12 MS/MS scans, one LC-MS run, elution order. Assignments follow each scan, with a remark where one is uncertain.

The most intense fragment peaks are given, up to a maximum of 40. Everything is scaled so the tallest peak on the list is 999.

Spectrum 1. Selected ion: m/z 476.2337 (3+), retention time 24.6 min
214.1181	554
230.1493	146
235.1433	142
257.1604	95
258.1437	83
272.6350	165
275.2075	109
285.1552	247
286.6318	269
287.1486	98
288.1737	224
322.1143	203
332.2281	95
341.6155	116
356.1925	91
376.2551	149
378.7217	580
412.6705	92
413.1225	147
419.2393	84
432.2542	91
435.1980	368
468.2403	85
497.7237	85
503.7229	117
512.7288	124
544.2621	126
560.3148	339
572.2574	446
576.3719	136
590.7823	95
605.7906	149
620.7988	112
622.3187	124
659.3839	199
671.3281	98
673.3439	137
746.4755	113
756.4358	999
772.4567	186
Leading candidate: unidentified

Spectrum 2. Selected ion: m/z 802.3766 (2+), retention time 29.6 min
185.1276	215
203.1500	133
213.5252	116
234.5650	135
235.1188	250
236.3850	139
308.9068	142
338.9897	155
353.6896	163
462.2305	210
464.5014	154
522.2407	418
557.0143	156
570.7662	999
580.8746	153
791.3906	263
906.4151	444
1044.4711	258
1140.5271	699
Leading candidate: IAYDPHDISESAER via the M+1 peak (prob. 90%)
Share of listed intensity explained: 67%
Fragment matches: 185.1276 b2; 235.1188 PH internal; 462.2305 y4; 522.2407 y9^2+; 570.7662 y10^2+; 791.3906 y7; 906.4151 y8; 1140.5271 y10

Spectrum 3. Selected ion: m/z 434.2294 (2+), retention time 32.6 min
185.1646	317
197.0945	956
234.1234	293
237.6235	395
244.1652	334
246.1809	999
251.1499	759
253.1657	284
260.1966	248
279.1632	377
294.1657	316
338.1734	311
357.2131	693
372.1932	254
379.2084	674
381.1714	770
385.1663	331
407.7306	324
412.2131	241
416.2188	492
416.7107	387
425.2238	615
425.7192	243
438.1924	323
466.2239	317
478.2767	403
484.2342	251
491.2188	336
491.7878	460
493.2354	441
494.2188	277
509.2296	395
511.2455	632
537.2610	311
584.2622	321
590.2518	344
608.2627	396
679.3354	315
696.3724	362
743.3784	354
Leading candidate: GLLGENIK and an aluminium ion in place of three protons (+23.958 Da), position not fixed by the fragments (prob. 40%)
Fragment matches: 260.1966 y2; 357.2131 y3-17; 425.2238 precursor-18^2+; 425.7192 precursor-17^2+; 466.2239 a5; 494.2188 b5; 509.2296 y4-18; 584.2622 y5; 590.2518 b6-18; 608.2627 b6; 679.3354 y6-18

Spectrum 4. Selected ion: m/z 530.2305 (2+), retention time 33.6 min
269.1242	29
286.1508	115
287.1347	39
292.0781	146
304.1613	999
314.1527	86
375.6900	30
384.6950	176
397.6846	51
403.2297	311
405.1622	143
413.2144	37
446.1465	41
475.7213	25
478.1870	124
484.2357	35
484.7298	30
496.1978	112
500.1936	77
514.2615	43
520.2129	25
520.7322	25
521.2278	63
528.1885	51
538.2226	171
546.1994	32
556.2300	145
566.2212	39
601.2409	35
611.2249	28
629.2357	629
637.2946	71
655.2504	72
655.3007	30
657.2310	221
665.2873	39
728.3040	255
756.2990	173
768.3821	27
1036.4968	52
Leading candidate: MC(cam)LVEVER with an aluminium ion in place of three protons (+23.958 Da) (unlocalised) (prob. 90%)
Fragment matches: 286.1508 y2-18; 287.1347 y2-17; 292.0781 b2; 304.1613 y2; 375.6900 y6-18^2+; 384.6950 y6^2+; 403.2297 y3; 405.1622 b3; 521.2278 precursor-18^2+; 538.2226 y4-18; 556.2300 y4; 629.2357 a5; 655.3007 y5; 657.2310 b5; 728.3040 a6; 756.2990 b6; 768.3821 y6

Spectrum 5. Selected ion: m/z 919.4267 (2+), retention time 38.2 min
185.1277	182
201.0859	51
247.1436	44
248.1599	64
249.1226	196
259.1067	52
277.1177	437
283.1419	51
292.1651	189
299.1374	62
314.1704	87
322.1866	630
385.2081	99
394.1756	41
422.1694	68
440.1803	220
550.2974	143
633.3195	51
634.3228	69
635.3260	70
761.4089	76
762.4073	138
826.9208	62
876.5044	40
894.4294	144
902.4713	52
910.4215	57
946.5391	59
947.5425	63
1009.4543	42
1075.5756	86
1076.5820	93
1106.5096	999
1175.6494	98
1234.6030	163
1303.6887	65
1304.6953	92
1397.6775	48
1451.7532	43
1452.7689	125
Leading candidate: EFYYKPDSAADLDFR via the M+1 peak (prob. 99%)
Share of listed intensity explained: 62%
Fragment matches: 249.1226 a2; 259.1067 b2-18; 277.1177 b2; 292.1651 YK internal; 322.1866 y2; 422.1694 b3-18; 440.1803 b3; 550.2974 y4; 894.4294 y8; 1009.4543 y9; 1106.5096 y10; 1234.6030 y11; 1397.6775 y12

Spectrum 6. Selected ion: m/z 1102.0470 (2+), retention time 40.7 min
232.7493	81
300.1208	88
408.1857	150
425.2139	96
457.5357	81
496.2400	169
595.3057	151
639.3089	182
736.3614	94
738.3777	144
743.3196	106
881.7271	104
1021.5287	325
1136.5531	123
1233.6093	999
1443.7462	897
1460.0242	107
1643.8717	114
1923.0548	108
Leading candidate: GNASTESLPLPN(deam)GQQIVGYEK (prob. 90%)
Precursor mass error: -0.5 ppm; Share of listed intensity explained: 74%
Fragment matches: 496.2400 y4; 595.3057 y5; 639.3089 PN(deam)GQQI internal; 743.3196 b8-17; 1021.5287 y9; 1136.5531 y10; 1233.6093 y11; 1443.7462 y13; 1643.8717 y15

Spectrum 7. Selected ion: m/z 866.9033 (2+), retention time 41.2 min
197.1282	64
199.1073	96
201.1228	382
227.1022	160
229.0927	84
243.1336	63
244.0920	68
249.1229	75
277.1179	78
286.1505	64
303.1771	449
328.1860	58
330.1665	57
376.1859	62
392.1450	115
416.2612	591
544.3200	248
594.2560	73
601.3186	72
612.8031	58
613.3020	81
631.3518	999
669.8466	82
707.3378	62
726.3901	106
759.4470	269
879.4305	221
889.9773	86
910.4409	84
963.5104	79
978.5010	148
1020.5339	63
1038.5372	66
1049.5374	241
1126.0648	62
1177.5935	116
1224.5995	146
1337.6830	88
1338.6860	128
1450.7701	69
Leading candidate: FEDYQAVYNEIANR via the M+1 peak (prob. 90%)
Share of listed intensity explained: 16%
Fragment matches: 249.1229 a2; 277.1179 b2; 392.1450 b3; 879.4305 y7; 978.5010 y8; 1049.5374 y9; 1177.5935 y10

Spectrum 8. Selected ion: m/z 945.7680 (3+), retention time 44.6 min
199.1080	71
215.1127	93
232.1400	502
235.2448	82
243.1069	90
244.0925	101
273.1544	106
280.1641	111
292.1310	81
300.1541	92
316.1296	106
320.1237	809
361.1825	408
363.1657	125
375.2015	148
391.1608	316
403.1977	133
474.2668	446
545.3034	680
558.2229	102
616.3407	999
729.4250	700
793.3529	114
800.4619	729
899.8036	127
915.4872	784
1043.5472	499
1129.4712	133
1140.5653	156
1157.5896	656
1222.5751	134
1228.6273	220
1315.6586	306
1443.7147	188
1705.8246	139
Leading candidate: GDFAPTGFSSYSSSGASANQDALAALEGR via the M+1 peak (prob. 99%)
Share of listed intensity explained: 91%
Fragment matches: 199.1080 PT internal; 215.1127 y2-17; 232.1400 y2; 243.1069 NQ internal; 244.0925 QD internal; 273.1544 y5^2+; 292.1310 a3; 300.1541 DAL internal; 320.1237 b3; 361.1825 y3; 363.1657 a4; 391.1608 b4; 403.1977 PTGF internal; 474.2668 y4; 545.3034 y5; 616.3407 y6; 729.4250 y7; 793.3529 b8; 800.4619 y8; 915.4872 y9; 1043.5472 y10; 1140.5653 y11-17; 1157.5896 y11; 1222.5751 y25^2+; 1228.6273 y12; 1315.6586 y13; 1443.7147 y15

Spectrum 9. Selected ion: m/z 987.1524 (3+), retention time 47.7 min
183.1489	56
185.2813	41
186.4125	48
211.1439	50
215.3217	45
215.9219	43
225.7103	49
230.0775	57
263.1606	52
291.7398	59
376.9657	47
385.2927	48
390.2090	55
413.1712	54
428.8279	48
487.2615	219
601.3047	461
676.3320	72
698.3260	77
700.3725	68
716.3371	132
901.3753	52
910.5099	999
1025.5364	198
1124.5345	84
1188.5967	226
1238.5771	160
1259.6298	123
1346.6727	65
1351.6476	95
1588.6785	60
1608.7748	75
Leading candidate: GLFSHSSPPVDNLFNSAYDPLVNPSQR via the M+1 peak (prob. 99%)
Share of listed intensity explained: 79%
Fragment matches: 183.1489 PL-28 internal; 211.1439 PL internal; 230.0775 DN internal; 390.2090 y3; 487.2615 y4; 601.3047 y5; 676.3320 b13^2+; 698.3260 b7-18; 700.3725 y6; 716.3371 b7; 910.5099 y8; 1025.5364 y9; 1124.5345 b11; 1188.5967 y10; 1238.5771 b12; 1259.6298 y11; 1346.6727 y12

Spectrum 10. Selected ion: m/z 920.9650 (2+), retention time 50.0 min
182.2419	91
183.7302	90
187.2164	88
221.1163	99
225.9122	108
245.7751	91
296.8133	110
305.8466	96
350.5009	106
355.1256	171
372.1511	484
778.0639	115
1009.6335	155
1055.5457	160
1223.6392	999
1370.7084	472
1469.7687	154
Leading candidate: NEQVFPAGAFYESILR (prob. 90%)
Precursor mass error: -0.1 ppm; Share of listed intensity explained: 68%
Fragment matches: 355.1256 b3-17; 372.1511 b3; 1055.5457 y9; 1223.6392 y11; 1370.7084 y12; 1469.7687 y13

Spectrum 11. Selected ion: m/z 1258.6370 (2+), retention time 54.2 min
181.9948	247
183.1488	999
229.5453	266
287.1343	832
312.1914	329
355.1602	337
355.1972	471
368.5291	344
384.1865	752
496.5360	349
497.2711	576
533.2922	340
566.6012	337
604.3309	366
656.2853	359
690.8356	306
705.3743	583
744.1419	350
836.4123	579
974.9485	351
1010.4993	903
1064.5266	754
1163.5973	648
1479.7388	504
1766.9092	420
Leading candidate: TGQPIPAADSVDSLVDIMTAADVTK via the M+1 peak (prob. 90%)
Share of listed intensity explained: 47%
Fragment matches: 287.1343 b3; 355.1602 PAAD internal; 384.1865 b4; 497.2711 b5; 533.2922 y5; 604.3309 y6; 705.3743 y7; 836.4123 y8; 1064.5266 y10; 1163.5973 y11

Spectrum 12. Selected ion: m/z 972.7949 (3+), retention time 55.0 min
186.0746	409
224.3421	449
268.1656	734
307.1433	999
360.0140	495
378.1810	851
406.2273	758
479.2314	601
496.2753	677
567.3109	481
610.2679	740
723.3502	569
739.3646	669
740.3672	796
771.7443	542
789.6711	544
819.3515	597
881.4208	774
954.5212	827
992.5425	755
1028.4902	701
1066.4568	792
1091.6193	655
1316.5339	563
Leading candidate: MNTLLANAEVPGLFEGDDFSALMTAC(cam)K via the M+1 peak (prob. 90%)
Share of listed intensity explained: 37%
Fragment matches: 268.1656 PGL internal; 307.1433 y2; 378.1810 y3; 479.2314 y4; 610.2679 y5; 723.3502 y6; 881.4208 y8; 1028.4902 y9

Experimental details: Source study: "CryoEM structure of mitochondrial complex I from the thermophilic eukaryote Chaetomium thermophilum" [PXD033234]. Derived from Thermochaetoides thermophila. The sample: material: purified mitochondrial complex I. Digested with trypsin. Spectra were recorded on Orbitrap Fusion Lumos using HCD fragmentation.